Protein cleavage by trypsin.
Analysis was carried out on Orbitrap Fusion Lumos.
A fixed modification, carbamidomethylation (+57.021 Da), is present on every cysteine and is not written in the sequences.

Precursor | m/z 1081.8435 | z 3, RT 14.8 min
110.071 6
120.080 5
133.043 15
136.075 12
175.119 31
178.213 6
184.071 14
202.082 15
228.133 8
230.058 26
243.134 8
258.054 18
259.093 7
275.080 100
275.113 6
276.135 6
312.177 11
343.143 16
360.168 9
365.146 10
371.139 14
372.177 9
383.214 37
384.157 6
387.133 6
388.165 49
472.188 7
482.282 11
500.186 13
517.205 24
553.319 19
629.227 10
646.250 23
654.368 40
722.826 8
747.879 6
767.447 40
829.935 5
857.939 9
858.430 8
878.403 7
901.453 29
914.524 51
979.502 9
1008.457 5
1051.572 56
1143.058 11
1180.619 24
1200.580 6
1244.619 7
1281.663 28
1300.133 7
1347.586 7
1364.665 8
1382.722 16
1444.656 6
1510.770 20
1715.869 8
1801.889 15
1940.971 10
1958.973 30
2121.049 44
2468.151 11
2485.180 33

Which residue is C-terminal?
That is arginine (R).

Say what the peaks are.
mz,ion
175.119,y1
312.177,y2
383.214,y3
482.282,y4
553.319,y5
654.368,y6
767.447,y7
914.524,y8
1051.572,y9
1180.619,y10
1281.663,y11
1382.722,y12
1510.770,y13
857.939,y15^2
1801.889,y16
901.453,y16^2
979.502,y18^2
2121.049,y19
2485.180,y22
275.080,b2
388.165,b3
517.205,b4
646.250,b5
1940.971,y18-17
2468.151,y22-17
258.054,b2-17
371.139,b3-17
500.186,b4-17
629.227,b5-17
133.043,a1
360.168,a3
184.071,int(SN-18)
202.082,int(SN)
228.133,int(NL)
243.134,int(LE)
259.093,int(EE)
276.135,int(FQ)
365.146,int(SNY)
372.177,int(LEE)
384.157,int(YYG)
110.071,immonium H
120.080,immonium F
136.075,immonium Y

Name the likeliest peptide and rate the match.
CNLEEISNYYGVSGFQTTEHFLTAVAHR, near certain

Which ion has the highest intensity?
At m/z 275.080: b2, corresponding to the first 2 residues (CN), charge 1+.